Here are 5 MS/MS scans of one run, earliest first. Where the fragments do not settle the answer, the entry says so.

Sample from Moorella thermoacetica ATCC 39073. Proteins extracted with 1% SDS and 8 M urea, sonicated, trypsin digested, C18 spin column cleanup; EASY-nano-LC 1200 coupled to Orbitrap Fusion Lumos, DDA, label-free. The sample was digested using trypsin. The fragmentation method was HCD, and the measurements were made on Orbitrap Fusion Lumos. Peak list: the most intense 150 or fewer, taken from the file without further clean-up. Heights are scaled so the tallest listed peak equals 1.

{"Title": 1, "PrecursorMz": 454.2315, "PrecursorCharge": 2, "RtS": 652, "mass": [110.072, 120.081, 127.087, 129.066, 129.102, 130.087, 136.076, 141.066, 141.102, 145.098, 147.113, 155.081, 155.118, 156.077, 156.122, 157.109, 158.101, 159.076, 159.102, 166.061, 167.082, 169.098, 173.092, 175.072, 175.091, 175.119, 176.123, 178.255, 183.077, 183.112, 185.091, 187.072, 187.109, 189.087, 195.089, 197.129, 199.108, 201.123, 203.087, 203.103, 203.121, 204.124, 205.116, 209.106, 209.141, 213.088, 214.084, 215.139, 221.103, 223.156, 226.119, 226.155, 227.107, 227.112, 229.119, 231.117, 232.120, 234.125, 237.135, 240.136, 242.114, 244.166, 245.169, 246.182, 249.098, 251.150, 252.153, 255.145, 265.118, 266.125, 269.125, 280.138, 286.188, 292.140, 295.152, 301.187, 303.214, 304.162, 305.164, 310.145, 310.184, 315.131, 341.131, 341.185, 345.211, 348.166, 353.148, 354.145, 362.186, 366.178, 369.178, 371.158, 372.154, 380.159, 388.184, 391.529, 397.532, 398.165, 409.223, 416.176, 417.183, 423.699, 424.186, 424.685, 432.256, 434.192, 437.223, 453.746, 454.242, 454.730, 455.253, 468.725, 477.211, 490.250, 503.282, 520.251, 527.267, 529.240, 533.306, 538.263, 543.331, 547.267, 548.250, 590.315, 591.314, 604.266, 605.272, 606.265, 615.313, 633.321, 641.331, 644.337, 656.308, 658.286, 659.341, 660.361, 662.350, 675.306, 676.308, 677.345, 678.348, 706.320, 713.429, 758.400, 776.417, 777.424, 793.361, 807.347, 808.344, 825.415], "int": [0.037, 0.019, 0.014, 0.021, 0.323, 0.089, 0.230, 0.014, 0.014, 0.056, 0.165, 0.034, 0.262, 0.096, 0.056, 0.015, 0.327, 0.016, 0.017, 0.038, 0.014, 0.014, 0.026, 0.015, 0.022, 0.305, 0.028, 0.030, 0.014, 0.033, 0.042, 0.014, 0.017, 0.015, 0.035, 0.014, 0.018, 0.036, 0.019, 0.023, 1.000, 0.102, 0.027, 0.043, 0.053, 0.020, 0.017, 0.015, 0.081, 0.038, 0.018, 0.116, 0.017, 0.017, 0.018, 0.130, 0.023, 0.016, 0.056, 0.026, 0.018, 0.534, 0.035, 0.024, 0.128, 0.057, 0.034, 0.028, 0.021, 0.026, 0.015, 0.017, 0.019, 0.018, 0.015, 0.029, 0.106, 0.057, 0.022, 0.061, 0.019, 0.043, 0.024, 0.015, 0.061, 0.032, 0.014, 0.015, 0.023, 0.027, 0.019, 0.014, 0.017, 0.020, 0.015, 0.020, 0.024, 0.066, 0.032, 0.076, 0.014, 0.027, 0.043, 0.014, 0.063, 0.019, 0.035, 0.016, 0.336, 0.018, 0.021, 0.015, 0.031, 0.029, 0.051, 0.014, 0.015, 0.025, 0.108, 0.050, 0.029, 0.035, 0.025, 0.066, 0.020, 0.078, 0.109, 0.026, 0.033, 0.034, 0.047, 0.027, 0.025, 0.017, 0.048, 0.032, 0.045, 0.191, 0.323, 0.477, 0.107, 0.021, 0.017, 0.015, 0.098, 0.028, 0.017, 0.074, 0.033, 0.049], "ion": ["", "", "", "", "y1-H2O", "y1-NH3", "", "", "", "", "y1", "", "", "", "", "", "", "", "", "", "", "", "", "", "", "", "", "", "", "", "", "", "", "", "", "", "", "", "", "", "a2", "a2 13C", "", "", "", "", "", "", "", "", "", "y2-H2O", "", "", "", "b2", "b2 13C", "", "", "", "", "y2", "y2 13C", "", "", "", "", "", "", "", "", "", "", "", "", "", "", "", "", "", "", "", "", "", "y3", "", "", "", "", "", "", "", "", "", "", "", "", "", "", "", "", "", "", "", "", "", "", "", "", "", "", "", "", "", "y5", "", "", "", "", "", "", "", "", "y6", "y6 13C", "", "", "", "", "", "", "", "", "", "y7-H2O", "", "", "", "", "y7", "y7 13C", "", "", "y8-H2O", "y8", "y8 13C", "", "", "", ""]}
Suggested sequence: MVSSGTTPK (confident)

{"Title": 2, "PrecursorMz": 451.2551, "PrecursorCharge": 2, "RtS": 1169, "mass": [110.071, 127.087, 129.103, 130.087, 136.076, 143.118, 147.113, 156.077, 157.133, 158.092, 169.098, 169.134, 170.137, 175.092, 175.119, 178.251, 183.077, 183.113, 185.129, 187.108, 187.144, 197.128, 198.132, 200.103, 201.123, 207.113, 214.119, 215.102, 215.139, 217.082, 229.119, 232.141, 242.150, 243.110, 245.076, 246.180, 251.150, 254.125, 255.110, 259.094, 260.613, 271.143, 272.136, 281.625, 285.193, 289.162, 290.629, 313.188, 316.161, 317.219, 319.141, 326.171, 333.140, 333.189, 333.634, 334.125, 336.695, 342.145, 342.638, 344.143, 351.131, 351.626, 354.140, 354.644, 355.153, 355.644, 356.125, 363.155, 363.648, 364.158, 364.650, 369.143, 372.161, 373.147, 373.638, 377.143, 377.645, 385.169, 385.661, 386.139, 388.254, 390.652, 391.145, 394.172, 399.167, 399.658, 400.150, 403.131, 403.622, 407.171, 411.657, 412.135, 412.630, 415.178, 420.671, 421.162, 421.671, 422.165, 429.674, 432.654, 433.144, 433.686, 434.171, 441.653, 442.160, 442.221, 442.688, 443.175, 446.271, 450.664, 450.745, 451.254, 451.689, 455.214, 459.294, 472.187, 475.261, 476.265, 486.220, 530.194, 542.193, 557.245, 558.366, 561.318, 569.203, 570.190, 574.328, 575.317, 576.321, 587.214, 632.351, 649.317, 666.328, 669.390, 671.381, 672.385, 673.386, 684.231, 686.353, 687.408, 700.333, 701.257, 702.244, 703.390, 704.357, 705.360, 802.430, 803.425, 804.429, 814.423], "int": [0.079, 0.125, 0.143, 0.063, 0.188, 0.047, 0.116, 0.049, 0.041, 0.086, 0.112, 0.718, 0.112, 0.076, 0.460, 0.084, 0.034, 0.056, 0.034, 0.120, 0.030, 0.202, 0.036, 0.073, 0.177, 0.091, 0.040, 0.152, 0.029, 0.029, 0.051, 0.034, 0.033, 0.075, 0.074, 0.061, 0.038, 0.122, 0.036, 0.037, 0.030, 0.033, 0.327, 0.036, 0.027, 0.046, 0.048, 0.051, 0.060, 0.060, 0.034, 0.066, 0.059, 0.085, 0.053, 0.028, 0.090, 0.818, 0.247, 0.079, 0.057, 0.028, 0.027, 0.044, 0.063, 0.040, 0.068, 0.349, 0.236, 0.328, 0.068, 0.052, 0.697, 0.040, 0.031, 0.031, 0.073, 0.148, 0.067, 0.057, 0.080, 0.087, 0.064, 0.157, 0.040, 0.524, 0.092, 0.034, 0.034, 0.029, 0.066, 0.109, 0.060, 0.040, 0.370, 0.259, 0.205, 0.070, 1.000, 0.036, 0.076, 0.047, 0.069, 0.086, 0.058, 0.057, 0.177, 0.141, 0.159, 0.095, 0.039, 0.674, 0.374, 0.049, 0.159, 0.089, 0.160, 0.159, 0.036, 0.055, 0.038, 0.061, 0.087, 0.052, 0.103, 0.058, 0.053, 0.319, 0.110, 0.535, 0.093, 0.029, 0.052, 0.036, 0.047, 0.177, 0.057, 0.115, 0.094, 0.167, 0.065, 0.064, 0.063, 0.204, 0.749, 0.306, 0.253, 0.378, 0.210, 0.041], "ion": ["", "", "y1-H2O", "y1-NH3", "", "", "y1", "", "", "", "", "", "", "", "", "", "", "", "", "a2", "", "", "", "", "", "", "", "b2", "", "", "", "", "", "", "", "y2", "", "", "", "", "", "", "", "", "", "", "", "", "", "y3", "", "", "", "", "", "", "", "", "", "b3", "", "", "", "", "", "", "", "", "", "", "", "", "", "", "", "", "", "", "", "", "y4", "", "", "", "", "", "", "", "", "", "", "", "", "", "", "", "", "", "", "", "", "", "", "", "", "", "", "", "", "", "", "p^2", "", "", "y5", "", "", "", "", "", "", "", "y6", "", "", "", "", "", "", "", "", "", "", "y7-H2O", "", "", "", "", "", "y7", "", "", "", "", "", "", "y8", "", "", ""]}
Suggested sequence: VDEVAAAVK (fairly confident)

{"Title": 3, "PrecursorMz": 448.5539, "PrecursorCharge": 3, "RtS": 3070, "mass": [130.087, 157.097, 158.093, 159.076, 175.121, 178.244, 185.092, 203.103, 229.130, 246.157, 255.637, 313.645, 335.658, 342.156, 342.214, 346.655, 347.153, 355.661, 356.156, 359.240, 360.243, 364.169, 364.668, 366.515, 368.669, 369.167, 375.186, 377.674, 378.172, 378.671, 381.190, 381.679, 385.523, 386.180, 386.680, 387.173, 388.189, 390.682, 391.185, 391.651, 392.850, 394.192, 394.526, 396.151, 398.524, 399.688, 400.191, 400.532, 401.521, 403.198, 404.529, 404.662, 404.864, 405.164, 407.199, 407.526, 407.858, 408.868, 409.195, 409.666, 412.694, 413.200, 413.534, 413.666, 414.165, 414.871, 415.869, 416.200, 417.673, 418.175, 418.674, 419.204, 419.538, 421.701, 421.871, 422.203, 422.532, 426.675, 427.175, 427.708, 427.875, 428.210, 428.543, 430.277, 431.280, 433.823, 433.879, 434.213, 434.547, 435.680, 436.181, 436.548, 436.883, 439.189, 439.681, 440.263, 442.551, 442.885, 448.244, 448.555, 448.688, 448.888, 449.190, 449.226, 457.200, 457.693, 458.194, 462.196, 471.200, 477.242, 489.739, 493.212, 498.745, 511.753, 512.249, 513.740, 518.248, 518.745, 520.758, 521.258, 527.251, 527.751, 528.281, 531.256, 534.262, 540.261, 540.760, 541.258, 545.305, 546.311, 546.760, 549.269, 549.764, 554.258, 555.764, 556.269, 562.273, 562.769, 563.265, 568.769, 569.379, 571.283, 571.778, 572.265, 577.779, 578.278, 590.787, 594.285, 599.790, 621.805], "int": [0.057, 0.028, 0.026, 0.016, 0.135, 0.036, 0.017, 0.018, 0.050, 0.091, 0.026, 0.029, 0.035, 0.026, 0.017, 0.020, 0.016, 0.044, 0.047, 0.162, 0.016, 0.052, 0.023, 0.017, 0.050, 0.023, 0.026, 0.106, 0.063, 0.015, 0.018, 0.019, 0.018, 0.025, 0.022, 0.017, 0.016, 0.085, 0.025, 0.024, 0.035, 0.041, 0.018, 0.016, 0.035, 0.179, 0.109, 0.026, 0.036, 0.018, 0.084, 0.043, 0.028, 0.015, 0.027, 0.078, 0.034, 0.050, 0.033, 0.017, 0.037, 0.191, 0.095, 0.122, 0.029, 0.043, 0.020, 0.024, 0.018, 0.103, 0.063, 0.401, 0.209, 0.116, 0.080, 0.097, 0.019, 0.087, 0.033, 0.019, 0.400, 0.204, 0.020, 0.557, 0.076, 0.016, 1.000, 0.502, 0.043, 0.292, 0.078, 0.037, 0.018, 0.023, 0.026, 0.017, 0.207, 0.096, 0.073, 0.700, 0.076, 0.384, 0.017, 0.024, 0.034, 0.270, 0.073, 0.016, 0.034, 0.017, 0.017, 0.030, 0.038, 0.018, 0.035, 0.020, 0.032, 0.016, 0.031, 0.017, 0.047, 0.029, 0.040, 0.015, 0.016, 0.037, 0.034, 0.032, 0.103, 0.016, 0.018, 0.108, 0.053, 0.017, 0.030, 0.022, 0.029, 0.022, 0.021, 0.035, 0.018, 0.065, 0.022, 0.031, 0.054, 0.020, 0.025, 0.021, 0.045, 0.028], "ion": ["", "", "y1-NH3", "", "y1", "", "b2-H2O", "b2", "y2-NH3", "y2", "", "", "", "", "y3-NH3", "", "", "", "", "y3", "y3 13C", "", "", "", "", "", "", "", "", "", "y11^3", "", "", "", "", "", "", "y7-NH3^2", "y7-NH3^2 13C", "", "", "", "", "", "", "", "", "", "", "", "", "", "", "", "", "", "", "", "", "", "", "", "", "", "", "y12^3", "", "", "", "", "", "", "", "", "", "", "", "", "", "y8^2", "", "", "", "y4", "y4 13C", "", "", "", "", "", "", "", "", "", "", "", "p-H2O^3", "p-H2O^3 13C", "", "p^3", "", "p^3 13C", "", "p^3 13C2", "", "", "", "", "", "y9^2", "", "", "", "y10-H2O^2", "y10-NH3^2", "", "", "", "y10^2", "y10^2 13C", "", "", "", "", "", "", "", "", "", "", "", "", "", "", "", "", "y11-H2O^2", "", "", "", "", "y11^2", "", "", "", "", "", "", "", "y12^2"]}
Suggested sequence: TTTSVGLTDALAR and a calcium ion in place of two protons (+37.947 Da), position not fixed by the fragments (fairly confident)

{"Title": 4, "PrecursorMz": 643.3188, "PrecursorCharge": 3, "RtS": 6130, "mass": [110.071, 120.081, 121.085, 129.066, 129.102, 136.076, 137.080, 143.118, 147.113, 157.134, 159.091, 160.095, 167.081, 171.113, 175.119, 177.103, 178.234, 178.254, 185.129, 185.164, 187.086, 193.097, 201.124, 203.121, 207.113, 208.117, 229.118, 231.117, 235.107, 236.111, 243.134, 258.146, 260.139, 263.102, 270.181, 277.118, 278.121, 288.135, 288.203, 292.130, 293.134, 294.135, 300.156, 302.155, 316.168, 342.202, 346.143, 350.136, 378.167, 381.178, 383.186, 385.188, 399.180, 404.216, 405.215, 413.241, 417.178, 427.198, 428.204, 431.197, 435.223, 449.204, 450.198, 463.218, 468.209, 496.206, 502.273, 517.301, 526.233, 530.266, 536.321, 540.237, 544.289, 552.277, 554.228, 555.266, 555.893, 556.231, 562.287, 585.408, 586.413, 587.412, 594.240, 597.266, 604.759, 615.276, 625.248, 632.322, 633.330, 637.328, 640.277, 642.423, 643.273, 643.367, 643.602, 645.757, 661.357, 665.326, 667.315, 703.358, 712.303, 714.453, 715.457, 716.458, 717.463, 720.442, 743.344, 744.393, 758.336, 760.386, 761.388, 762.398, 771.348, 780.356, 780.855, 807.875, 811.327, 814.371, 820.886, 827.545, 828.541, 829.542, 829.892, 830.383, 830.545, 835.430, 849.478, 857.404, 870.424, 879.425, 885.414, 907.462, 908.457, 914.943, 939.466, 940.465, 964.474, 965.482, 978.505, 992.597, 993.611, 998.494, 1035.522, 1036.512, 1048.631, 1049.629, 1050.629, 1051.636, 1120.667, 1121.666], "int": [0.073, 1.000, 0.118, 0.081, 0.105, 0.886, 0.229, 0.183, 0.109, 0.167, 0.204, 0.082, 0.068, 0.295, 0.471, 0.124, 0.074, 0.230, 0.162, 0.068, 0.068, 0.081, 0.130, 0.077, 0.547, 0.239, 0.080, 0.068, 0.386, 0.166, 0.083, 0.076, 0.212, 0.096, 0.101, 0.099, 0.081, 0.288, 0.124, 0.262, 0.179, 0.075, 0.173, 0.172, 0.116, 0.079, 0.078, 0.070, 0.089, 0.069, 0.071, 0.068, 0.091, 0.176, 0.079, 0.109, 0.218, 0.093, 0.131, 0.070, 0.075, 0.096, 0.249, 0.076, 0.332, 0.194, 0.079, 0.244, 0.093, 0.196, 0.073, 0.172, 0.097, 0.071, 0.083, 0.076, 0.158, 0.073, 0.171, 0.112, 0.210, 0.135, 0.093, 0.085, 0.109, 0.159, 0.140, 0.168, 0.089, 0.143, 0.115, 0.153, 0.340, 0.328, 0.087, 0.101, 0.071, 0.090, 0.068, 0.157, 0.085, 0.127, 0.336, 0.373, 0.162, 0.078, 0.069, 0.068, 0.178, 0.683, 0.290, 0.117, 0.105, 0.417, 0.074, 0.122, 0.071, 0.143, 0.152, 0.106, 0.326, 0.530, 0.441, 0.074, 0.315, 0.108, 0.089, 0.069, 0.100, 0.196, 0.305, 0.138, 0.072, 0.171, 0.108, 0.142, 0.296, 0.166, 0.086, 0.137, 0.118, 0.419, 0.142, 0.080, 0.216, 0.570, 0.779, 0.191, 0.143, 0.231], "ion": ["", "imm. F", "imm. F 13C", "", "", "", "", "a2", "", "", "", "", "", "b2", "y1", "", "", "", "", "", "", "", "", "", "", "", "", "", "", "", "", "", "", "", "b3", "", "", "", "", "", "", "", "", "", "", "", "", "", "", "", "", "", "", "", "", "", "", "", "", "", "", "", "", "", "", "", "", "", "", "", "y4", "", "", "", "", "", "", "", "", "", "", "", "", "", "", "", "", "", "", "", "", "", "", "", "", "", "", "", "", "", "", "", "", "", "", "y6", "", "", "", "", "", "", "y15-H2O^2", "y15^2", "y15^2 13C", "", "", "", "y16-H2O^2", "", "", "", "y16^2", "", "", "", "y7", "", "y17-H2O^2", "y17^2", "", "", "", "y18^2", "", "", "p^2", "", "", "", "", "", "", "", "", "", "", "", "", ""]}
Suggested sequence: VAVVGGGDSAVEEALFLTR, carrying a calcium ion in place of two protons (+37.947 Da) at an undetermined site (tentative)

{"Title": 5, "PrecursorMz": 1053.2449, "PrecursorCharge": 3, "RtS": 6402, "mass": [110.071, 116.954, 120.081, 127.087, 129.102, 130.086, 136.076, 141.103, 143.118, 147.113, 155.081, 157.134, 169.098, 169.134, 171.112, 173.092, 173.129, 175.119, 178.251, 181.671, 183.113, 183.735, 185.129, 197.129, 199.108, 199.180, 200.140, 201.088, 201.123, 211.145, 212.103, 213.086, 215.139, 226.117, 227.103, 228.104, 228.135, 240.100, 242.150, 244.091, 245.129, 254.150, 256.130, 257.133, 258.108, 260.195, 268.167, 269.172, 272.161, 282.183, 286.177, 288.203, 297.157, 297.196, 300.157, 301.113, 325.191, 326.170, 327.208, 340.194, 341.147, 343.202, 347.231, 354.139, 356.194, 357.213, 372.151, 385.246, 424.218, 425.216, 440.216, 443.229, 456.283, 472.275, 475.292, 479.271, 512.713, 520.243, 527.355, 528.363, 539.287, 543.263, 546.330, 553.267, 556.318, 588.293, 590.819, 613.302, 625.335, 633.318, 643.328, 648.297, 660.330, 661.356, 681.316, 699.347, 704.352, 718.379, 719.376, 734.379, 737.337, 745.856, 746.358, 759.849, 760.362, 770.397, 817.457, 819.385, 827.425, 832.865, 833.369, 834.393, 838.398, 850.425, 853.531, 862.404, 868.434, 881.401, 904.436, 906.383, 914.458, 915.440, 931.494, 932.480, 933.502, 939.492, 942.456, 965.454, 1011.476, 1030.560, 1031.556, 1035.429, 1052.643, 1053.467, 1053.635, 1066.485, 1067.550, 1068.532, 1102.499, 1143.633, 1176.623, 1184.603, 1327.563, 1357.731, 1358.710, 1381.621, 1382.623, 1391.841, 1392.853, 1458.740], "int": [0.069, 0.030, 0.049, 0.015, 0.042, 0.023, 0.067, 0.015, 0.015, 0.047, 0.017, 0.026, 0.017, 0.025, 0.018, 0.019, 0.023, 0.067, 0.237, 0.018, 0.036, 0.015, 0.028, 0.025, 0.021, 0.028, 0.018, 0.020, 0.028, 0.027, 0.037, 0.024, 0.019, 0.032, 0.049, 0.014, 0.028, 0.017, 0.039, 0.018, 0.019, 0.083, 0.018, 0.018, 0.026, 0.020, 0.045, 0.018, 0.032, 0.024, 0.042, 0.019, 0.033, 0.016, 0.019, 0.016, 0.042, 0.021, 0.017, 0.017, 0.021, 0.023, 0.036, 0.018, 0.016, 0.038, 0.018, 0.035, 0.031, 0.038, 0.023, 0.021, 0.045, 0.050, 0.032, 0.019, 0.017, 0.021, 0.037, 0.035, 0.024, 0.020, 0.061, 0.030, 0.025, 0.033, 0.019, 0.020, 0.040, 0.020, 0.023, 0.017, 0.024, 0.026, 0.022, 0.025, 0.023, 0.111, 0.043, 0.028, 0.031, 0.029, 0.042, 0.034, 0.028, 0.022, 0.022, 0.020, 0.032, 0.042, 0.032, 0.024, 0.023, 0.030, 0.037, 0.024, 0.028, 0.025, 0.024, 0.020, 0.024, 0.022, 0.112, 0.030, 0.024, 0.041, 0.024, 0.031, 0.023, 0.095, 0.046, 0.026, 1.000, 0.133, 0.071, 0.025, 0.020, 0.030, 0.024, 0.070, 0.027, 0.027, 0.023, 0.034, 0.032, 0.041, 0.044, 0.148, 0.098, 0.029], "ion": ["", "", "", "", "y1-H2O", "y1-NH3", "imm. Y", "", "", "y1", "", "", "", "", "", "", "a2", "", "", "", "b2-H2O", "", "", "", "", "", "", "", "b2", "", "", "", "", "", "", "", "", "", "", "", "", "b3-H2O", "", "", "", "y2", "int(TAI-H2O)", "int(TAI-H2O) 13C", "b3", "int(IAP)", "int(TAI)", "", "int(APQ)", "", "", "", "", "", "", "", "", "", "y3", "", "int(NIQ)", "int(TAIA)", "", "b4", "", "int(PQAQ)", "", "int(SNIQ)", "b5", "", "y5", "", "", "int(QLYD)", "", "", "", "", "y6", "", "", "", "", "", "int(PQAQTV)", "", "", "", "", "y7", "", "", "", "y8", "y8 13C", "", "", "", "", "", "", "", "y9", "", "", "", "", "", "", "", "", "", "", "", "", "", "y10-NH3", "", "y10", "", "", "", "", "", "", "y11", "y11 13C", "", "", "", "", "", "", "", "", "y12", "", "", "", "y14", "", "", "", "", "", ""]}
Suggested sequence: VTAIAPQAQTVSNIQLYDVLVNVGDAGASLK with an M+2 precursor (fairly confident)